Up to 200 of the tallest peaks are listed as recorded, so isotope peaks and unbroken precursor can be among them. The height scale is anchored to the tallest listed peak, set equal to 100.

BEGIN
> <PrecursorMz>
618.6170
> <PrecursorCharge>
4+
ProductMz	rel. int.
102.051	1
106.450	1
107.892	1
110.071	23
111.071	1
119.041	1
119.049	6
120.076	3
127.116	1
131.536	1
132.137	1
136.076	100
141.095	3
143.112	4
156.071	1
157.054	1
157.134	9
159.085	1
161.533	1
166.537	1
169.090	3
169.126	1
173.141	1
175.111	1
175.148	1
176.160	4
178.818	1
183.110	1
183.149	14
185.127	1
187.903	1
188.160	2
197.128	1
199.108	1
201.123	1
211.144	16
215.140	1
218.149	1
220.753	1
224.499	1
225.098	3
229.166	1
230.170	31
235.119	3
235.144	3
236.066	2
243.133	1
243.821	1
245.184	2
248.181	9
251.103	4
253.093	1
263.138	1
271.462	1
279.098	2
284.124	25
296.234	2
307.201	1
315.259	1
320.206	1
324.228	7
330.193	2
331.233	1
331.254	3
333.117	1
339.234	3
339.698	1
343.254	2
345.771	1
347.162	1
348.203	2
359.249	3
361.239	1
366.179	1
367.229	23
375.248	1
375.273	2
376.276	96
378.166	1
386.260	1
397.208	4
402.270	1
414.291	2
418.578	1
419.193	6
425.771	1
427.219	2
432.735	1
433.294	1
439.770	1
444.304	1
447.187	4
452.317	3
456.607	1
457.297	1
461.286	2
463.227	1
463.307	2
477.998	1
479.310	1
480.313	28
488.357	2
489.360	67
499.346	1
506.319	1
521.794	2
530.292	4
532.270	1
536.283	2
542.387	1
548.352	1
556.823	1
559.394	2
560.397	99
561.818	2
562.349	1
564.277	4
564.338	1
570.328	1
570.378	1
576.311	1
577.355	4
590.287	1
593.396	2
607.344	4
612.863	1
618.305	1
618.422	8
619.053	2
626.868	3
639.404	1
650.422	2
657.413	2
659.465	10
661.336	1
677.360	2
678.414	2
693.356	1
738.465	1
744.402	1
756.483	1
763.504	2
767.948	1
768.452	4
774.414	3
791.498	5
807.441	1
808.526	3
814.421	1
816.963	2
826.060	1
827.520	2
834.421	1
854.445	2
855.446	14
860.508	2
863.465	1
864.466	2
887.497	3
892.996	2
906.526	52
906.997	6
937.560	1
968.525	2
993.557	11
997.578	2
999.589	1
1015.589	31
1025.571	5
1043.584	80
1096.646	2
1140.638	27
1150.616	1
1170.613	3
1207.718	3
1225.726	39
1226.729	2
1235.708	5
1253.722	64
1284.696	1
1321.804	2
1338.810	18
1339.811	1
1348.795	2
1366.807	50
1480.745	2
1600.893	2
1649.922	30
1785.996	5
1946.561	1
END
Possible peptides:
#1 [+229.1629]-HLPTLDHPIIPADYVAIK[+229.1629] | almost certain
Formula: C111[13C]8H189N25[15N]2O29 | Monoisotopic mass: 2470.4354 Da | Error: +1.4 ppm | Bonds covered: 15 of 17 | Protein match: Carbamoyl-phosphate synthase [ammonia], mitochondrial (CPS1, P31327) | Taxon: Homo sapiens | Order not shown by the fragments: P3-T4, P11-A12
Assigned peaks: immonium Y at 136.076, y3 at 560.397, y1 at 376.276, b7 at 1043.584, y2 at 489.360, b9 at 1253.722, b6 at 906.526, b10 at 1366.807, a9 at 1225.726, whole tag at 230.170, a7 at 1015.589, b13 at 1649.922, b2 at 480.313, b8 at 1140.638, PAD internal at 284.124, immonium H at 110.071, b1 at 367.229, a10 at 1338.810, LP internal at 211.144, LP-CO internal at 183.149, y4 at 659.465, AI-CO internal at 157.134, PII internal at 324.228, b14++ at 906.997, b7-H2O at 1025.571, b5 at 791.498, b9-H2O at 1235.708, IPAD internal at 397.208, PTLDH internal at 564.277, PADY internal at 447.187, PIIPAD internal at 607.344, DY-CO internal at 251.103, HP internal at 235.119, a1 at 339.234, y1-NH3 at 359.249, DH-CO internal at 225.098, a2 at 452.317, YV-CO internal at 235.144, b4 at 678.414, b10-H2O at 1348.795, y2++ at 245.184, HPI internal at 348.203, a4 at 650.422, b8-H2O++ at 561.818, HPII internal at 461.286, PTLD internal at 427.219, a9 iso1 at 1226.729, DY internal at 279.098, a5 at 763.504, AI internal at 185.127, b12++ at 767.948, DH internal at 253.093, YV internal at 263.138, y3-H2O at 542.387, a10 iso1 at 1339.811, y6 at 937.560, PT internal at 199.108, LDHP internal at 463.227, b9+++ at 418.578, TL-H2O internal at 197.128, DYV internal at 378.166, LDH internal at 366.179, TL internal at 215.140

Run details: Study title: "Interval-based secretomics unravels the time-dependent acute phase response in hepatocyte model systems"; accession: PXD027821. The sample is from Homo sapiens. Sample conditions: material: secretome (cell culture supernatant). The peptides result from digestion with trypsin. Acquisition instrument: Q Exactive.